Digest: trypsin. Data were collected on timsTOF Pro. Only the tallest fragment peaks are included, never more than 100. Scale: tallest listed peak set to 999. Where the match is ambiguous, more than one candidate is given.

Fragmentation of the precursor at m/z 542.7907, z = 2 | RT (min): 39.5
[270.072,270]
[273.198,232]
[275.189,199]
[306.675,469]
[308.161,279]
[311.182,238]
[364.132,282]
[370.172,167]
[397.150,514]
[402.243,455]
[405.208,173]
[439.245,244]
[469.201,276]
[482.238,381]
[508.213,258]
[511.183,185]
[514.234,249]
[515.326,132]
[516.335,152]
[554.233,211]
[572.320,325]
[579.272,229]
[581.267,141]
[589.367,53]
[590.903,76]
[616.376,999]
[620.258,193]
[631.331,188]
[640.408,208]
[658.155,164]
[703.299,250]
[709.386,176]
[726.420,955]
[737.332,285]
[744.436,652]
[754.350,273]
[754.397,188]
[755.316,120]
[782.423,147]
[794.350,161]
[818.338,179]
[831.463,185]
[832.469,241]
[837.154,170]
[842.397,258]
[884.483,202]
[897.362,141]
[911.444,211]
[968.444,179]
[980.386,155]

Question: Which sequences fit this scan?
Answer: {"[Gln->pyro-Glu]-QAASQTLQVR": "99%"}

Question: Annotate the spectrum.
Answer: y3 (402.243), b5 (469.201), y4 (515.326), y5 (616.376), y6-H2O (726.420), y6 (744.436), y7 (831.463), y8-H2O (884.483)

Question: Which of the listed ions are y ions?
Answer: y3, y4, y5, y6 and y7.

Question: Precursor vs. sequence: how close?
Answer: Expected m/z 542.7909; deviation -0.4 ppm.

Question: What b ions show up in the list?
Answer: b5.

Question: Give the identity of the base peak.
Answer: The peak at m/z 616.376 is the ion y5, which here means the last 5 residues (TLQVR), charge 1+.